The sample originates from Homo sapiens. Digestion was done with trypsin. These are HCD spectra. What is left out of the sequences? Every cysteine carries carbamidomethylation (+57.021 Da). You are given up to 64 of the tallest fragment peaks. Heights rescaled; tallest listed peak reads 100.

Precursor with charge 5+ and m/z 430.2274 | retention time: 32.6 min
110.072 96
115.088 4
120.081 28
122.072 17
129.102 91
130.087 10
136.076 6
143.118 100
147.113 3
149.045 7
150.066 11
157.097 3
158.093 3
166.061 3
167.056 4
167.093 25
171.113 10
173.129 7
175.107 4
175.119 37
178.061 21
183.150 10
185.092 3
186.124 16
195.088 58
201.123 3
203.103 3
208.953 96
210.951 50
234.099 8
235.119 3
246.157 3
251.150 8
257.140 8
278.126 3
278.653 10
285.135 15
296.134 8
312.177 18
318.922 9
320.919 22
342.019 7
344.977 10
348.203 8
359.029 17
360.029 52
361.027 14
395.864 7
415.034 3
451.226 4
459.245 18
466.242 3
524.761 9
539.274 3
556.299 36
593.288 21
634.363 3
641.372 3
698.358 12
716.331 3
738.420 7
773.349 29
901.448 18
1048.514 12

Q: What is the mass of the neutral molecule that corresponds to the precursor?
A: 2146.101 Da, the result of (m/z minus 1.00728) times 5.

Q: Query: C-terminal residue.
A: Arginine (R).

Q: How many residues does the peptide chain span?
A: It has 19 residues.

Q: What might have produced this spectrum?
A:
  GIGHTTGKPLHFKGCPFHR	99%

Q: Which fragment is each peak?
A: y1 at 175.119, y2 at 312.177, y3 at 459.245, y4 at 556.299, y4²⁺ at 278.653, y5 at 716.331, y6 at 773.349, y7 at 901.448, y7²⁺ at 451.226, y8 at 1048.514, y8²⁺ at 524.761, y9²⁺ at 593.288, y9³⁺ at 395.864, y11²⁺ at 698.358, b2 at 171.113, b5 at 466.242, y1-NH3 at 158.093, y4-NH3 at 539.274, a2 at 143.118, int(GH-CO) at 167.093, int(TT-CO) at 175.107, int(TT-H2O) at 185.092, int(GK) at 186.124, int(GH) at 195.088, int(TT) at 203.103, int(LH) at 251.150, int(HF-CO) at 257.140, int(GHT-H2O) at 278.126, int(HF) at 285.135, int(GHT) at 296.134, int(PLH) at 348.203, imm. H at 110.072, imm. F at 120.081

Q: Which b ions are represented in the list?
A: b2 and b5.

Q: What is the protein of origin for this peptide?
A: Peptidyl-prolyl cis-trans isomerase D (PPID, Q08752), residues 57 to 75.

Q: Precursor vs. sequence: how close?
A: Compared with the calculated m/z (430.2274), the error amounts to 0.0 ppm.

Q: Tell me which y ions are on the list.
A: y1, y2, y3, y4, y5, y6, y7, y8, y9 and y11.